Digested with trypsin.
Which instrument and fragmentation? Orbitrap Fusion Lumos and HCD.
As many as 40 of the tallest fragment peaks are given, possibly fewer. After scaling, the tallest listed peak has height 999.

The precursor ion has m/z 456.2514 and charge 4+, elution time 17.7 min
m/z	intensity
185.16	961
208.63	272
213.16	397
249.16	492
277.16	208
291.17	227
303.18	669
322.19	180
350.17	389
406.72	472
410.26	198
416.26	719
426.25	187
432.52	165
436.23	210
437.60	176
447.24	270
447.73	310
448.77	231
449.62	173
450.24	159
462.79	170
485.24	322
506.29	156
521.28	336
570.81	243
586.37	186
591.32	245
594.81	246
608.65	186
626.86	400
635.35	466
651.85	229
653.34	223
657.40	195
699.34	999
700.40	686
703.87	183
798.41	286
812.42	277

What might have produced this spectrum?
AHIAQLC(+57.02)EK(+114.04)AGLLQR - secure

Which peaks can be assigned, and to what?
y2 (303.18) | y3 (416.26) | y3++ (208.63) | y5 (586.37) | y6 (657.40) | y9++ (594.81) | b3 (322.19) | b5 (521.28) | b12++ (703.87) | internal HIAQ (450.24)

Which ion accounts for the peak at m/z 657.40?
You are looking at y6 at m/z 657.40, which corresponds to the last 6 residues (AGLLQR), charge 1+.

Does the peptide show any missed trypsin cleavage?
It has none.

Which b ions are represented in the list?
b3, b5 and b12.